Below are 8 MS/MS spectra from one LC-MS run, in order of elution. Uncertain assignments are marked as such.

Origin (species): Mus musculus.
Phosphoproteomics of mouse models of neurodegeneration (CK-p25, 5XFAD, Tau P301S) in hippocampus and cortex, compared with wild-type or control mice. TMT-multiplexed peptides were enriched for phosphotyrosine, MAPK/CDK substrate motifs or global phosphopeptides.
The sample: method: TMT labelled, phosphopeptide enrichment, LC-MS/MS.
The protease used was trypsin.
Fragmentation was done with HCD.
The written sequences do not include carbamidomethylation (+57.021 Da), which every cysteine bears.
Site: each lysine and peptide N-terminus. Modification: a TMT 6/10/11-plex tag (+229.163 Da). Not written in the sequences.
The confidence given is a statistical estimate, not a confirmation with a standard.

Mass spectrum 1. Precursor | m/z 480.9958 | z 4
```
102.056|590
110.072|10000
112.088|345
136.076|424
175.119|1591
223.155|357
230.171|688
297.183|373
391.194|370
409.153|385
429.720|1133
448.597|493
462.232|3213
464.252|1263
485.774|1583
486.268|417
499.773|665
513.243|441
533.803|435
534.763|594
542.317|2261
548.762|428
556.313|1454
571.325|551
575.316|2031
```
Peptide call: RSRS[Phospho]DNALHLASER 0.55; or RS[Phospho]RSDNALHLASER 0.40
Same sequence; the site is what is uncertain.
Labelled peaks (first sequence):
| m/z | ion |
|---|---|
| 175.119 | y1 |
| 391.194 | y3 |
| 462.232 | y4 |
| 575.316 | y5 |
| 513.243 | b6++ |
| 548.762 | b7++ |
| 464.252 | b6-H3PO4++ |
| 499.773 | b7-H3PO4++ |
| 556.313 | b8-H3PO4++ |
| 102.056 | imm E |
| 110.072 | imm H |
| 112.088 | imm R-NH3 |
| 230.171 | tag ion |

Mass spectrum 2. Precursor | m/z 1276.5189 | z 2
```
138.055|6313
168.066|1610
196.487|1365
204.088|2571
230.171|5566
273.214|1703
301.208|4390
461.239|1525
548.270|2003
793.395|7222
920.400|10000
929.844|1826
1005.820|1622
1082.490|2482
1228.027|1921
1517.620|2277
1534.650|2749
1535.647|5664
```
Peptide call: ACSAGEDPNGS[Phospho]DSSDSAFQNAR 0.85; or anything else 0.15
Labelled peaks:
| m/z | ion |
|---|---|
| 793.395 | y7 |
| 1082.490 | y10 |
| 301.208 | b1 |
| 461.239 | b2 |
| 548.270 | b3 |
| 920.400 | b7 |
| 1534.650 | y15-H3PO4 |
| 929.844 | y17-H2O++ |
| 273.214 | a1 |
| 230.171 | tag ion |

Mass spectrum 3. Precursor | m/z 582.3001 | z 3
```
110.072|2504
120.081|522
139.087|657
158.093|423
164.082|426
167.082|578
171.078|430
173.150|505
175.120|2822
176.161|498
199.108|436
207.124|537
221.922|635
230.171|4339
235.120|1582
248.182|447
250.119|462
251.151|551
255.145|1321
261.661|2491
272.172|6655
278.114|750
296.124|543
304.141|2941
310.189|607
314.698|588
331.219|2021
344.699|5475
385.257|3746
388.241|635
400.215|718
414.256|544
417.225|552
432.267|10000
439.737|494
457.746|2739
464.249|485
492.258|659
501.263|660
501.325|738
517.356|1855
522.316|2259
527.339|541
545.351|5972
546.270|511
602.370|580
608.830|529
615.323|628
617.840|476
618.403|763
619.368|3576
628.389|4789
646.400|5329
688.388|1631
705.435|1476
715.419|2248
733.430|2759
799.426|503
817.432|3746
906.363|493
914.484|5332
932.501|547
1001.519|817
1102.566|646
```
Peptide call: TTITSPES[Phospho]PHLPR 0.99
Labelled peaks:
| m/z | ion |
|---|---|
| 175.120 | y1 |
| 272.172 | y2 |
| 385.257 | y3 |
| 522.316 | y4 |
| 261.661 | y4++ |
| 619.368 | y5 |
| 310.189 | y5++ |
| 331.219 | b1 |
| 432.267 | b2 |
| 545.351 | b3 |
| 646.400 | b4 |
| 733.430 | b5 |
| 158.093 | y1-NH3 |
| 255.145 | y2-NH3 |
| 688.388 | y6-H3PO4 |
| 344.699 | y6-H3PO4++ |
| 817.432 | y7-H3PO4 |
| 914.484 | y8-H3PO4 |
| 457.746 | y8-H3PO4++ |
| 1001.519 | y9-H3PO4 |
| 501.263 | y9-H3PO4++ |
| 1102.566 | y10-H3PO4 |
| 414.256 | b2-H2O |
| 527.339 | b3-H2O |
| 628.389 | b4-H2O |
| 715.419 | b5-H2O |
| 517.356 | a3 |
| 618.403 | a4 |
| 705.435 | a5 |
| 207.124 | internal PH-CO |
| 235.120 | internal PH |
| 251.151 | internal HL |
| 110.072 | imm H |
| 230.171 | tag ion |

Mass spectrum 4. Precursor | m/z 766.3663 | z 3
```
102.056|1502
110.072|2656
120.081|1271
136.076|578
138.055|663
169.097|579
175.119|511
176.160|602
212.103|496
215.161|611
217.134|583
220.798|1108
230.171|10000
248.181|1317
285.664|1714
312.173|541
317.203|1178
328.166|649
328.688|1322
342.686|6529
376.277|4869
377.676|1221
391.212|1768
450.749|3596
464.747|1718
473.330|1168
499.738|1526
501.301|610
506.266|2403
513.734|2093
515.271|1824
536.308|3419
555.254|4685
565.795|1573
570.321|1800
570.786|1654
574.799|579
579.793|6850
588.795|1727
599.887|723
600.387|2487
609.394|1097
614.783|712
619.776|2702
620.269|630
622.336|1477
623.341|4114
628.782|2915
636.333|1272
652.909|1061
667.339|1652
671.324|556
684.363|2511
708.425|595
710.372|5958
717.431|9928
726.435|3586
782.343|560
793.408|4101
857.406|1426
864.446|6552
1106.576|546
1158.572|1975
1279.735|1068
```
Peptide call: RDS[Phospho]NPFTEIAM[Oxidation]SSCK 0.99
Labelled peaks:
| m/z | ion |
|---|---|
| 376.277 | y1 |
| 536.308 | y2 |
| 623.341 | y3 |
| 312.173 | y3++ |
| 710.372 | y4 |
| 857.406 | y5 |
| 501.301 | b2 |
| 782.343 | b4 |
| 513.734 | b6++ |
| 628.782 | b8++ |
| 793.408 | y5-CH4SO |
| 864.446 | y6-CH4SO |
| 1106.576 | y8-CH4SO |
| 570.321 | b3-H3PO4 |
| 285.664 | b3-H3PO4++ |
| 684.363 | b4-H3PO4 |
| 342.686 | b4-H3PO4++ |
| 391.212 | b5-H3PO4++ |
| 464.747 | b6-H3PO4++ |
| 515.271 | b7-H3PO4++ |
| 555.254 | b7-H2O++ |
| 1158.572 | b8-H3PO4 |
| 579.793 | b8-H3PO4++ |
| 619.776 | b8-H2O++ |
| 620.269 | b8-NH3++ |
| 636.333 | b9-H3PO4++ |
| 212.103 | internal NP |
| 102.056 | imm E |
| 120.081 | imm F |
| 230.171 | tag ion |

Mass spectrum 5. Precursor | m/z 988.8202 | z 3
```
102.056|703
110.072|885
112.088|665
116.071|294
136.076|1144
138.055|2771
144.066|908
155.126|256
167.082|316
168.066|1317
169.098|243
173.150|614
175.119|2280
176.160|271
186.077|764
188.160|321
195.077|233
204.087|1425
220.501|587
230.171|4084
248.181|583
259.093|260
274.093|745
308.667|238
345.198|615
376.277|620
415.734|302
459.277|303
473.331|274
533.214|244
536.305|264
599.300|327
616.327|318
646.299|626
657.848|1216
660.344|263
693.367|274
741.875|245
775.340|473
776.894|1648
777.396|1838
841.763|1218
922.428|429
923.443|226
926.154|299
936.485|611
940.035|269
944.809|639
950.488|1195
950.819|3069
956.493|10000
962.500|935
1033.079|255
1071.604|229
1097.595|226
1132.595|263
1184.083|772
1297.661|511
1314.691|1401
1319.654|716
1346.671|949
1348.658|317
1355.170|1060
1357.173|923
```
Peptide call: DRDITLQQDAYWKELS[Phospho]CER 0.99
Labelled peaks:
| m/z | ion |
|---|---|
| 175.119 | y1 |
| 345.198 | b1 |
| 616.327 | b3 |
| 308.667 | b3++ |
| 415.734 | b5++ |
| 1071.604 | b7 |
| 536.305 | b7++ |
| 1314.691 | b9 |
| 657.848 | b9++ |
| 693.367 | b10++ |
| 533.214 | y4-H3PO4 |
| 646.299 | y5-H3PO4 |
| 775.340 | y6-H3PO4 |
| 1132.595 | y7-H3PO4 |
| 776.894 | y10-H3PO4++ |
| 599.300 | b3-NH3 |
| 1297.661 | b9-NH3 |
| 1346.671 | b18-H3PO4++ |
| 102.056 | imm E |
| 112.088 | imm R-NH3 |
| 136.076 | imm Y |
| 230.171 | tag ion |
| 777.396 | y10-H3PO4++ M+1 |

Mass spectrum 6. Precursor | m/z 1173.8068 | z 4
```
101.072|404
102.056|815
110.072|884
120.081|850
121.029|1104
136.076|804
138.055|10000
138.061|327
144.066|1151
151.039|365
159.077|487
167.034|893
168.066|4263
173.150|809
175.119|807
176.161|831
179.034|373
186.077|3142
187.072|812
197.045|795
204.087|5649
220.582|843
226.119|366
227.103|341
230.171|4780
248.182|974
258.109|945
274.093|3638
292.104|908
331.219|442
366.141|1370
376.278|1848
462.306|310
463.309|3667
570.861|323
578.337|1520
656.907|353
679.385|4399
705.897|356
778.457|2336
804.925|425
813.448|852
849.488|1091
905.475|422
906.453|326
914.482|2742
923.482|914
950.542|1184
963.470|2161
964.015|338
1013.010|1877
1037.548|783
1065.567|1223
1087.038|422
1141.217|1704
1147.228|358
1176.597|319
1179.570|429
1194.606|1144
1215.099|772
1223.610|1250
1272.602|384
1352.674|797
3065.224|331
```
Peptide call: SVGKLS[Phospho]QTAS[Phospho]EDSDVFGEADAIQNNGTSAEDTAVTDSK 0.45; or S[Phospho]VGKLSQTAS[Phospho]EDSDVFGEADAIQNNGTSAEDTAVTDSK 0.30; or anything else 0.25
Same sequence; the site is what is uncertain.
Labelled peaks (first sequence):
| m/z | ion |
|---|---|
| 376.278 | y1 |
| 463.309 | y2 |
| 578.337 | y3 |
| 679.385 | y4 |
| 778.457 | y5 |
| 849.488 | y6 |
| 950.542 | y7 |
| 1065.567 | y8 |
| 1194.606 | y9 |
| 1352.674 | y11 |
| 705.897 | b9++ |
| 1176.597 | y9-H2O |
| 570.861 | b7-H3PO4++ |
| 656.907 | b9-H3PO4++ |
| 804.925 | b11-H3PO4++ |
| 963.470 | b14-H3PO4++ |
| 1013.010 | b15-H3PO4++ |
| 1179.570 | b18-H3PO4++ |
| 1215.099 | b19-H3PO4++ |
| 1272.602 | b20-H3PO4++ |
| 258.109 | internal GEA |
| 101.072 | imm Q |
| 102.056 | imm E |
| 120.081 | imm F |
| 230.171 | tag ion |

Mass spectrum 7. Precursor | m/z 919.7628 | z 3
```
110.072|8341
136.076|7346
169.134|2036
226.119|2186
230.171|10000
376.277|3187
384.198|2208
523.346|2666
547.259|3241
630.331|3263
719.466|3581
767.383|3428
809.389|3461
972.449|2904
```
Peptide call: DSDYVYPS[Phospho]LESDEDNPVFK 0.45; or DSDYVYPSLES[Phospho]DEDNPVFK 0.35; or DSDYVY[Phospho]PSLESDEDNPVFK 0.05
Same sequence; the site is what is uncertain.
Labelled peaks (first sequence):
| m/z | ion |
|---|---|
| 376.277 | y1 |
| 523.346 | y2 |
| 719.466 | y4 |
| 547.259 | b3 |
| 809.389 | b5 |
| 972.449 | b6 |
| 136.076 | imm Y |
| 230.171 | tag ion |

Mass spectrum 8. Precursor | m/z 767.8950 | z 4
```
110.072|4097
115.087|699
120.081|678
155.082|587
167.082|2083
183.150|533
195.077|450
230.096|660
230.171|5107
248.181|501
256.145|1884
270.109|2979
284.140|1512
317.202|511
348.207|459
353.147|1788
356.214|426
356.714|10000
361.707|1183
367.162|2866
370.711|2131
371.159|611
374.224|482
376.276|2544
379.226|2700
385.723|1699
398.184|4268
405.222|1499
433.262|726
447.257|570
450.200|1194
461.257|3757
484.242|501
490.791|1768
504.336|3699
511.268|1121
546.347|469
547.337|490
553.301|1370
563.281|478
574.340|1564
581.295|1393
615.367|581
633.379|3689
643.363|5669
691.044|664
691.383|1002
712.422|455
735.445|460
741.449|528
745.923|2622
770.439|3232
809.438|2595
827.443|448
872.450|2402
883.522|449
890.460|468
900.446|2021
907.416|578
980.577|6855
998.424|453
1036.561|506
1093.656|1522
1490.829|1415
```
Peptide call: SGSLS[Phospho]PCPPGDTLPWNLPLHEQK 0.99
Labelled peaks:
| m/z | ion |
|---|---|
| 376.276 | y1 |
| 504.336 | y2 |
| 633.379 | y3 |
| 770.439 | y4 |
| 385.723 | y4++ |
| 883.522 | y5 |
| 980.577 | y6 |
| 490.791 | y6++ |
| 1093.656 | y7 |
| 547.337 | y7++ |
| 1490.829 | y10 |
| 745.923 | y10++ |
| 691.044 | y16+++ |
| 317.202 | b1 |
| 374.224 | b2 |
| 461.257 | b3 |
| 574.340 | b4 |
| 998.424 | b7 |
| 615.367 | y3-H2O |
| 356.214 | b2-H2O |
| 643.363 | b5-H3PO4 |
| 900.446 | b7-H3PO4 |
| 433.262 | a3 |
| 546.347 | a4 |
| 155.082 | internal PG |
| 256.145 | internal PW-CO |
| 270.109 | internal PGD |
| 284.140 | internal PW |
| 348.207 | internal PLH |
| 367.162 | internal PPGD |
| 371.159 | internal PGDT |
| 398.184 | internal PWN |
| 484.242 | internal PGDTL |
| 511.268 | internal LPWN |
| 581.295 | internal PPGDTL |
| 110.072 | imm H |
| 230.171 | tag ion |
| 691.383 | y16+++ M+1 |